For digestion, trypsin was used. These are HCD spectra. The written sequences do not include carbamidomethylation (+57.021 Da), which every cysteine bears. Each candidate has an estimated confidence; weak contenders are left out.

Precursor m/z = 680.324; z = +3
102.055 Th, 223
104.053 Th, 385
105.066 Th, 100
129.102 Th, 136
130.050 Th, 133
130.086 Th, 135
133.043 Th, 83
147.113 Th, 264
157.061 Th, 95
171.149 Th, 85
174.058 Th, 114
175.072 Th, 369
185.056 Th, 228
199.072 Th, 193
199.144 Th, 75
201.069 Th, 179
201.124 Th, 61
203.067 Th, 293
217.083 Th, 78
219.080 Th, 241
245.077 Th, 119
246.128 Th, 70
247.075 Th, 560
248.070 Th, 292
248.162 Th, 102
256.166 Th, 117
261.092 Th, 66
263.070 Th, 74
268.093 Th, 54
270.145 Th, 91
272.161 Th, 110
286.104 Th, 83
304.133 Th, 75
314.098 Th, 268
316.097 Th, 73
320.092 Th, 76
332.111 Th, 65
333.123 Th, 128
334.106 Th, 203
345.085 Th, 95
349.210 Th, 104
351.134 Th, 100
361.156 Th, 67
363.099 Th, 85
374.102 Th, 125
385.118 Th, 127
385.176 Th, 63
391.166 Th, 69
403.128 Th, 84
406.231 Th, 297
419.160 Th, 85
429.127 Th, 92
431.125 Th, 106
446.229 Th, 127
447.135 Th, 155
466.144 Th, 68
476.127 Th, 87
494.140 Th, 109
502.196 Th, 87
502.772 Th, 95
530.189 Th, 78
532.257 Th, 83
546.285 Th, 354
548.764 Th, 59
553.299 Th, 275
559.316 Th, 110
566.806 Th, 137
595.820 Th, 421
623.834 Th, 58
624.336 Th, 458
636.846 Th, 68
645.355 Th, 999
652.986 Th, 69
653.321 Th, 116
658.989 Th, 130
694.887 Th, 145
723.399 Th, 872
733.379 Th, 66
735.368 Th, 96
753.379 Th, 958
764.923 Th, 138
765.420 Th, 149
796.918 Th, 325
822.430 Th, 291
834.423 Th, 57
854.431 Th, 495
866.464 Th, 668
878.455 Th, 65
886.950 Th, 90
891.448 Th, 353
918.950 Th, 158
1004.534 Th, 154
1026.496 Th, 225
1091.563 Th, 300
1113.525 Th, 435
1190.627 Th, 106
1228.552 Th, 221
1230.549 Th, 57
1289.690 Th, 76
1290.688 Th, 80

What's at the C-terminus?
The residue is lysine (K).

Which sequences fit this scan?
* DSEDM[+15.9949]GVVVSLGTGNRCVK (confidence 99%)

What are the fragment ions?
147.113 → y1
733.379 → y6
834.423 → y7
891.448 → y8
446.229 → y8++
1004.534 → y9
502.772 → y9++
1091.563 → y10
546.285 → y10++
1190.627 → y11
595.820 → y11++
1289.690 → y12
645.355 → y12++
694.887 → y13++
723.399 → y14++
796.918 → y15++
854.431 → y16++
918.950 → y17++
203.067 → b2
332.111 → b3
447.135 → b4
129.102 → y1-H2O
130.086 → y1-NH3
636.846 → y12-NH3++
764.923 → y15-CH4SO++
822.430 → y16-CH4SO++
886.950 → y17-CH4SO++
185.056 → b2-H2O
314.098 → b3-H2O
429.127 → b4-H2O
175.072 → a2
658.989 → prec-CH4SO+++
171.149 → internal VV-CO
199.072 → internal SE-H2O
199.144 → internal VV
201.124 → internal SL
217.083 → internal SE
245.077 → internal ED
256.166 → internal GVV
263.070 → internal DM[+15.9949]
272.161 → internal LGT
304.133 → internal M[+15.9949]GV
320.092 → internal DM[+15.9949]G
419.160 → internal DM[+15.9949]GV
102.055 → E immonium
104.053 → M immonium
133.043 → C(cam) immonium
765.420 → y15-CH4SO++ M+1
1290.688 → y12 M+1

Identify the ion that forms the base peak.
The annotation at m/z 645.355 is y12++, which stands for the last 12 residues (VVSLGTGNRCVK), charge 2+.